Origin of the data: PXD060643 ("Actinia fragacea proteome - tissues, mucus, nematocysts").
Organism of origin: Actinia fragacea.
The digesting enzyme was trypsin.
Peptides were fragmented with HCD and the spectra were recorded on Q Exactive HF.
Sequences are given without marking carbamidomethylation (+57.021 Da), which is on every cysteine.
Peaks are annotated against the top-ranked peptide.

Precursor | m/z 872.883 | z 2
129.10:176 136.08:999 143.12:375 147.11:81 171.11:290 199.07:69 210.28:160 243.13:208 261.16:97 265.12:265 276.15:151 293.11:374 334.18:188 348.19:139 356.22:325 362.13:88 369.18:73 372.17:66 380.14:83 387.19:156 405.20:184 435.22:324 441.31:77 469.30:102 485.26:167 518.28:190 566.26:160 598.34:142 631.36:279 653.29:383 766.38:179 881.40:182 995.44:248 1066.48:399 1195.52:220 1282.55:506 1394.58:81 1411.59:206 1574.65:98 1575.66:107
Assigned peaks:
y1 +K	147.11
y2 +N	261.16
y3 +S	348.19
y4 +S	435.22
y5 +M	566.26
y6 +S	653.29
y7 +L	766.38
y8 +D	881.40
y9 +N	995.44
y10 +A	1066.48
y11 +E	1195.52
y12 +S	1282.55
y13 +E	1411.59
y14 +Y	1574.65
b2 +AV	171.11
b3 +Y	334.18
y1-H2O	129.10
a2	143.12
internal YE-CO	265.12
internal YE	293.11
internal YES-H2O	362.13
internal YES	380.14
imm(Y)	136.08
y14 13C	1575.66
Sequence: AVYESEANDLSMSSNK
P(correct): 99%
Share of listed intensity explained: 72% | Cleavages seen: 14 of 15 | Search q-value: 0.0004